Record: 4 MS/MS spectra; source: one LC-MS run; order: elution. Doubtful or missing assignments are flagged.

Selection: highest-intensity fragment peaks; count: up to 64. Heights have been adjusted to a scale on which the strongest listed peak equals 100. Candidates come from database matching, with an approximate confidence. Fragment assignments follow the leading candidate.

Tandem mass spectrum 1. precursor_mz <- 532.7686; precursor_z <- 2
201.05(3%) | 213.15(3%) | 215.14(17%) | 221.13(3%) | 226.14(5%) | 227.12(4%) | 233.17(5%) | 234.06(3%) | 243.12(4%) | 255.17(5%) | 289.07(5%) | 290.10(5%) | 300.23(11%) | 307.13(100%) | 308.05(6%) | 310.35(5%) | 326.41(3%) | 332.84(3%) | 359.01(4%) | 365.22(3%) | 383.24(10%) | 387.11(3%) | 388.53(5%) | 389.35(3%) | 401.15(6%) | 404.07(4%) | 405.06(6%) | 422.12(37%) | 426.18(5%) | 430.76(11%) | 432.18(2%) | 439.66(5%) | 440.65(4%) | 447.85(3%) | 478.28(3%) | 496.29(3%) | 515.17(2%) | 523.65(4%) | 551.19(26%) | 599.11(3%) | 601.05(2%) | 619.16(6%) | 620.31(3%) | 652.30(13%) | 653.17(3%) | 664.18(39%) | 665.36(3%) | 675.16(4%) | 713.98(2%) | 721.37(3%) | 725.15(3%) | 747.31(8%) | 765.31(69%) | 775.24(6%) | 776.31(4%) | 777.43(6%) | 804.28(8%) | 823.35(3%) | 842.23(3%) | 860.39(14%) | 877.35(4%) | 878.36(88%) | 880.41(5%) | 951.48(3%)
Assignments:
- y2-H2O, 289.07
- b3, 300.23
- y2, 307.13
- b4-H2O or y6^2, 383.24
- b4, 401.15
- y3-NH3, 405.06
- y3, 422.12
- y7-H2O^2, 430.76
- b5-H2O, 496.29
- y4, 551.19
- y5, 664.18
- y5 M+1, 665.36
- y6-H2O, 747.31
- y6, 765.31
- y7-H2O, 860.39
- y7, 878.36
Assignment: SVLTLEN[+0.9840]C[+57.0215]K
Conf.: confident
Also possible: -
PTMs: deamidation on N7 and carbamidomethylation on C8
Elemental formula: C44H77N11O17S
Bond coverage: 6 of 8

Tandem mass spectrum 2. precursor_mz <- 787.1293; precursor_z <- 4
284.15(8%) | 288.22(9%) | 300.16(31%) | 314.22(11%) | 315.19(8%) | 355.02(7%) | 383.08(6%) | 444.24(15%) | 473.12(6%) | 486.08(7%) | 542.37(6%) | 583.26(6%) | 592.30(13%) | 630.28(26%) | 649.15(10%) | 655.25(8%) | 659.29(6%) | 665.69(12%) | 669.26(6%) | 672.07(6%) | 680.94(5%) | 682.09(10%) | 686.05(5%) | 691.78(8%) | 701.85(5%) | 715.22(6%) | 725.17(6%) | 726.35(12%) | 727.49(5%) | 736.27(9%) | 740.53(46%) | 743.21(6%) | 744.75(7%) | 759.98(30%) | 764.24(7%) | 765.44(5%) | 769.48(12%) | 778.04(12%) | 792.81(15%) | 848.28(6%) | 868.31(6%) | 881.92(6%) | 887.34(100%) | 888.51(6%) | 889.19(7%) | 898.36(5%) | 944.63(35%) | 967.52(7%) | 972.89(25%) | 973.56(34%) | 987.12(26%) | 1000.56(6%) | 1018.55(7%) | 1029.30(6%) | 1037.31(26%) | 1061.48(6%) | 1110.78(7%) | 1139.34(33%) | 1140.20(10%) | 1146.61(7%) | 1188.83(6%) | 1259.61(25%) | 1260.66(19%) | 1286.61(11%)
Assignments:
- y2, 288.22
- b3-NH3, 300.16
- b6, 542.37
- y12^2, 680.94
- y7-NH3, 726.35
- y7-NH3 M+1, 727.49
- y11-NH3, 1286.61
Assignment: NMAPGAVC[+57.0215]SPGESKELGVGQMDWGNNLGLR isolated at M+1
Conf.: tentative
Also possible: -

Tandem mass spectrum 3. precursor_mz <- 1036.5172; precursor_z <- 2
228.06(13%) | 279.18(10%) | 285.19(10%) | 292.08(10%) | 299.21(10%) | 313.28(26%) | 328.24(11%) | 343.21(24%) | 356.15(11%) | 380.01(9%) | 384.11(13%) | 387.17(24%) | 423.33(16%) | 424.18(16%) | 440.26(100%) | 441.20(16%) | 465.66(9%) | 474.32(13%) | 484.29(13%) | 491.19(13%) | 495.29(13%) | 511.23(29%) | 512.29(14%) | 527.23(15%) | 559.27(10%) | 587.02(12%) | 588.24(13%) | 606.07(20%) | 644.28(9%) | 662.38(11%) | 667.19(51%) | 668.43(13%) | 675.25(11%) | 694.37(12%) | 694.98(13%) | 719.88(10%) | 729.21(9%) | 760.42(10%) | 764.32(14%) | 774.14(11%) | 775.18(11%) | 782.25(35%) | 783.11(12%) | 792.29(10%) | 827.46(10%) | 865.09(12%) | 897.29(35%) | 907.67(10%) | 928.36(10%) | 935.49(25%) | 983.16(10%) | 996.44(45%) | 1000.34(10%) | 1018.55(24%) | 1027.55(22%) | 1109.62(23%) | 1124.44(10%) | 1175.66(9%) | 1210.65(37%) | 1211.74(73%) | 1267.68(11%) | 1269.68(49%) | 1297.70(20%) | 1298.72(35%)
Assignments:
- y2-H2O, 228.06
- a3, 285.19
- b3, 313.28
- y3, 343.21
- a4, 356.15
- b4, 384.11
- b5-NH3, 424.18
- y4, 440.26
- b5, 441.20
- a6, 484.29
- b6-NH3, 495.29
- y5, 511.23
- b6, 512.29
- y7, 667.19
- b7, 675.25
- y8-H2O, 764.32
- y8, 782.25
- y8 M+1, 783.11
- y9, 897.29
- a9 or y18-H2O^2, 935.49
- y10, 996.44
- prec-H2O^2, 1027.55
- y11, 1109.62
- b11, 1175.66
- y12, 1269.68
Assignment: LAQAGAYQC[+57.0215]IVDN[+0.9840]GVAPPAR
Conf.: fairly confident
Also possible: -
PTMs: carbamidomethylation on C9 and deamidation on N13
Elemental formula: C89H142N26O29S
Bond coverage: 14 of 19

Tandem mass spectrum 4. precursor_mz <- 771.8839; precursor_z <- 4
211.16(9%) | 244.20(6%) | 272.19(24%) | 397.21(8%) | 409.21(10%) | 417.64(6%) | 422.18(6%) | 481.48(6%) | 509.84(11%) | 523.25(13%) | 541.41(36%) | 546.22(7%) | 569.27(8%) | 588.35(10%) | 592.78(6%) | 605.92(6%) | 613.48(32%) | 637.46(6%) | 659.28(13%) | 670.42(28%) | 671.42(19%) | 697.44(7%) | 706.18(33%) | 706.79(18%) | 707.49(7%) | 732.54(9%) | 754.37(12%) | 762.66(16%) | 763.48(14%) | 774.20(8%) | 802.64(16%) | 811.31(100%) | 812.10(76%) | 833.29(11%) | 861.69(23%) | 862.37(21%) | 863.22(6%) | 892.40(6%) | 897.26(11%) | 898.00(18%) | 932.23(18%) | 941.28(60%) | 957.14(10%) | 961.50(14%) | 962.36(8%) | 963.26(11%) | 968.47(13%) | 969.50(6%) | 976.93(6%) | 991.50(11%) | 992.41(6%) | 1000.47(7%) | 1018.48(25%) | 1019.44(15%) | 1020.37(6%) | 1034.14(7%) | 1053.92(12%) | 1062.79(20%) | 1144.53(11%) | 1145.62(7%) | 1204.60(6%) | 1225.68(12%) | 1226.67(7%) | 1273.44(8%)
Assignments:
- y2, 272.19
- b4, 409.21
- y10^2, 481.48
- y18^3, 613.48
- y16^2, 833.29
- y29-H2O^3, 941.28
- y10, 961.50
- y10 M+1, 962.36
- y19^2, 968.47
- b22^2, 1062.79
Assignment: ASSYSPAVAASSAPATHTSYSEGPAAPAPKPR
Conf.: doubtful
Also possible: LGKKPM[+15.9949]YKPVDPYSRMQSTYNYNMR isolated at M+1 (doubtful); LGKKP[+15.9949]MYKPVDPYSRMQSTYNYNMR isolated at M+1 (doubtful)

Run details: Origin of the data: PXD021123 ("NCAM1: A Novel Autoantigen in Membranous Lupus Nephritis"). The origin of the sample is Homo sapiens. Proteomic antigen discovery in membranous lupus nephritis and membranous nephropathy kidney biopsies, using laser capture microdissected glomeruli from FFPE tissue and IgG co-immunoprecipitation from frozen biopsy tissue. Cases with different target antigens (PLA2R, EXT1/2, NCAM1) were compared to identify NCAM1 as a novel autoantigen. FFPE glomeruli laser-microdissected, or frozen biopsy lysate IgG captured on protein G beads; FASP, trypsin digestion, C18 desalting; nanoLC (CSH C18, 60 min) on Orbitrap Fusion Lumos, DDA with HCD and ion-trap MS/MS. Protease used: trypsin. What were the spectra measured on? Orbitrap Fusion Lumos. Low-resolution MS/MS; allow 0.5 m/z on fragment masses.